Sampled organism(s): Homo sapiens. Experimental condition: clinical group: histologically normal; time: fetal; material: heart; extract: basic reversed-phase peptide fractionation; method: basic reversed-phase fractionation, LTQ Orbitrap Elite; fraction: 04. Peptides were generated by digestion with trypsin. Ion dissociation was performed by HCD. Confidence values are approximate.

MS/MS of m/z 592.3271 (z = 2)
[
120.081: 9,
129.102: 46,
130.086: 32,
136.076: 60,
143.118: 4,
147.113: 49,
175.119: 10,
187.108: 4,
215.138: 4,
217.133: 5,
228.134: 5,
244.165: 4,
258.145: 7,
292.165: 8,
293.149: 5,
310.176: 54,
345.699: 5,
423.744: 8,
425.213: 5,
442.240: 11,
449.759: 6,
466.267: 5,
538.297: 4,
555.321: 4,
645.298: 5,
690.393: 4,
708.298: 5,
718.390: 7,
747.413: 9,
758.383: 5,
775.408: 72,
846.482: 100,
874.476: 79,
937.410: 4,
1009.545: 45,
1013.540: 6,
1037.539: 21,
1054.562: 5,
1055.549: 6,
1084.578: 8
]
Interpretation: VADRLYGVYK 99%
Mods: none; Chemical formula: C55H86N14O15; Protein: Sorting nexin-4 (SNX4, O95219); Location: 244-253; Protein's organism: Homo sapiens; Precursor neutral mass: 1182.640 Da
Ion assignments: {"y1-H2O": 129.102, "y1-NH3": 130.086, "imm(Y)": 136.076, "a2": 143.118, "y1": 147.113, "a3": 258.145, "y2-H2O": 292.165, "y2-NH3": 293.149, "y2": 310.176, "b4-NH3": 425.213, "b4": 442.240, "y7 2+": 449.759, "y4": 466.267, "b5-NH3": 538.297, "b5": 555.321, "a6": 690.393, "b6": 718.390, "a7": 747.413, "b7-NH3": 758.383, "b7": 775.408, "a8": 846.482, "b8": 874.476, "a9": 1009.545, "y8": 1013.540, "b9": 1037.539, "y9": 1084.578}